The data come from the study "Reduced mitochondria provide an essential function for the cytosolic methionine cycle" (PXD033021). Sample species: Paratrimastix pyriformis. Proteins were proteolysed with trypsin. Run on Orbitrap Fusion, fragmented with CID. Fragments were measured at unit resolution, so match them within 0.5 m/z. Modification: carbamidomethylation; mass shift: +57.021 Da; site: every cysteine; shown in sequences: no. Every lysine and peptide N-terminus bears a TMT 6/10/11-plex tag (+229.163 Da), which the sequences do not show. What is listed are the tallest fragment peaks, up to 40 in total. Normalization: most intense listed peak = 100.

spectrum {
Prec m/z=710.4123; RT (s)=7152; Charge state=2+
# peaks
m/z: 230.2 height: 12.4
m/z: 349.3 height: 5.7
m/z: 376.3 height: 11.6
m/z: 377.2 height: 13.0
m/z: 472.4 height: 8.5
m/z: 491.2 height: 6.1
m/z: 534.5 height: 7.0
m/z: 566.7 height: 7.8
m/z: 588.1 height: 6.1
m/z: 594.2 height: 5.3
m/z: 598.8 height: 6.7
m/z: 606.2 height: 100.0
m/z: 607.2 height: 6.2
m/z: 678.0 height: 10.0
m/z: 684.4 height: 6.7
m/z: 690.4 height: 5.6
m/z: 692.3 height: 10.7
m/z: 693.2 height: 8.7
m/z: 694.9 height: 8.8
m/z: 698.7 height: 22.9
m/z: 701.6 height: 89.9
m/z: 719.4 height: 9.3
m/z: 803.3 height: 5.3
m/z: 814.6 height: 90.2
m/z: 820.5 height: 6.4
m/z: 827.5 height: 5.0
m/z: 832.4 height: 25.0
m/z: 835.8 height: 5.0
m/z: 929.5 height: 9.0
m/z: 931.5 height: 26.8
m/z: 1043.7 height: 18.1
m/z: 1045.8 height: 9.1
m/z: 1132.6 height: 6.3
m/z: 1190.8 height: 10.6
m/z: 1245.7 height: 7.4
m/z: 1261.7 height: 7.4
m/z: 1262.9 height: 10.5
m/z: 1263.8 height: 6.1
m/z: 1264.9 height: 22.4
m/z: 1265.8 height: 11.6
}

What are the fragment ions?
a1 at 349.3 | b1 at 377.2 | y4-NH3 at 472.4 | b2 at 491.2 | b3 at 606.2 | b3 13C at 607.2 | y6-NH3 at 684.4 | prec-H2O 2+ at 701.6 | b4 at 719.4 | y7 at 814.6 | b5 at 832.4 | y8 at 929.5 | b6 at 931.5 | y9 at 1043.7 | b7 at 1045.8 | b8 at 1132.6 | b9 at 1245.7

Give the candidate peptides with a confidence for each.
FNDILVNSLR [confident]

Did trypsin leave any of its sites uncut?
None.